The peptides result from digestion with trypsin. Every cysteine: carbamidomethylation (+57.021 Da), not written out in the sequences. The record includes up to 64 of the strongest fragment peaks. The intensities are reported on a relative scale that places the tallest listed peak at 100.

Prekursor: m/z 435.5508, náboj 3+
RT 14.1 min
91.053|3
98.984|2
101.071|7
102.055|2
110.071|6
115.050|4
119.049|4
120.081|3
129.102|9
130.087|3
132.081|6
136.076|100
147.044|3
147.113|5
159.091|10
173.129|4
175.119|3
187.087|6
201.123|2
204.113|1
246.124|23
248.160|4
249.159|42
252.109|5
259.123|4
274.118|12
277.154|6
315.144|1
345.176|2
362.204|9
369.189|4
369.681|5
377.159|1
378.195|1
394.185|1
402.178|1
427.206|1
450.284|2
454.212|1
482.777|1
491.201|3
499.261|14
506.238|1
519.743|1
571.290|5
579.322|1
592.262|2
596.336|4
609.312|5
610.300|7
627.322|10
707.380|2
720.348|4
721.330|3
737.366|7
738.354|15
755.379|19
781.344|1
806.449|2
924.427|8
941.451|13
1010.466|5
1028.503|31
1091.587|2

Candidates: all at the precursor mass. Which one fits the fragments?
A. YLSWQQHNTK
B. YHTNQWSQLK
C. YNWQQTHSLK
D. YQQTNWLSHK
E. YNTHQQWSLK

Choice A, YLSWQQHNTK. Tally of matched b and y ions: 10 for A, 3 for B, 3 for C, 2 for D and 2 for E.

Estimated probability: 0.99
Fragment ions: 101.071 -> Q immonium, 110.071 -> H immonium, 129.102 -> y1-H2O, 130.087 -> y1-NH3, 136.076 -> Y immonium, 147.113 -> y1, 159.091 -> W immonium, 173.129 -> internal LS-CO, 201.123 -> internal LS, 246.124 -> internal SW-CO, 248.160 -> y2, 249.159 -> a2, 252.109 -> internal HN, 274.118 -> internal SW, 277.154 -> b2, 315.144 -> internal WQ, 345.176 -> y3-NH3, 362.204 -> y3, 369.189 -> y6-H2O++, 369.681 -> y6-NH3++, 378.195 -> y6++, 394.185 -> internal QQH, 402.178 -> internal SWQ, 499.261 -> y4, 506.238 -> y8-NH3++, 571.290 -> y9++, 609.312 -> y5-H2O, 610.300 -> y5-NH3, 627.322 -> y5, 737.366 -> y6-H2O, 738.354 -> y6-NH3, 755.379 -> y6, 924.427 -> y7-NH3, 941.451 -> y7